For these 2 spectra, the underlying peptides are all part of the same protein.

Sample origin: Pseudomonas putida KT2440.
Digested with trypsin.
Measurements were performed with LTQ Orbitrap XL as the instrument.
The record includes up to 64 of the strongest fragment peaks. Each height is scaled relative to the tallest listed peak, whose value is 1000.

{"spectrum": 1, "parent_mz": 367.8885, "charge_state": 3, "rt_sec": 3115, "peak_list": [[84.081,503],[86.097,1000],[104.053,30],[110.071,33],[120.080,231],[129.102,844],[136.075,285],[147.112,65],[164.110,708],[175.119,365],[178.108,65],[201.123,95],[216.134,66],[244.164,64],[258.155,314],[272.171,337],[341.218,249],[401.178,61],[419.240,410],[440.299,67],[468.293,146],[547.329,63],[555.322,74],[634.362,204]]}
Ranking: {"RTPLSKFPR": "99%"}
Marked peaks:
84.081	imm K-NH3
86.097	imm L/I
120.080	imm F
175.119	y1
178.108	b3^2
201.123	internal-LS
216.134	internal-SK
258.155	b2
272.171	y2
419.240	y3
440.299	a4
468.293	b4
547.329	y4
555.322	b5
634.362	y5

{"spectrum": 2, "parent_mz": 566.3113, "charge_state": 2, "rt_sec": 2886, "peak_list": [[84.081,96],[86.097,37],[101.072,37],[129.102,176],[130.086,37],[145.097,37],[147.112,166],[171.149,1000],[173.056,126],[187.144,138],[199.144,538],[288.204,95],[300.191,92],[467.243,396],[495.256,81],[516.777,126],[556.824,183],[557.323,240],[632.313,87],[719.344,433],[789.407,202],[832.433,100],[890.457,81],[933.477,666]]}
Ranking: {"VVTISHGGYAK": "99%"}
Marked peaks:
84.081	imm K-NH3
86.097	imm L/I
129.102	y1-H2O
130.086	y1-NH3
147.112	y1
171.149	a2
199.144	b2
300.191	b3
467.243	y9^2
495.256	y5
516.777	y10^2
632.313	y6
719.344	y7
832.433	y8
933.477	y9

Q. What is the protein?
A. DNA gyrase subunit A (gyrA, Q88M08).

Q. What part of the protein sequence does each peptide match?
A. VVTISHGGYAK (541-551), RTPLSKFPR (799-807).

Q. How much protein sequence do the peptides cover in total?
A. That is 20 of 923 residues, so 2%.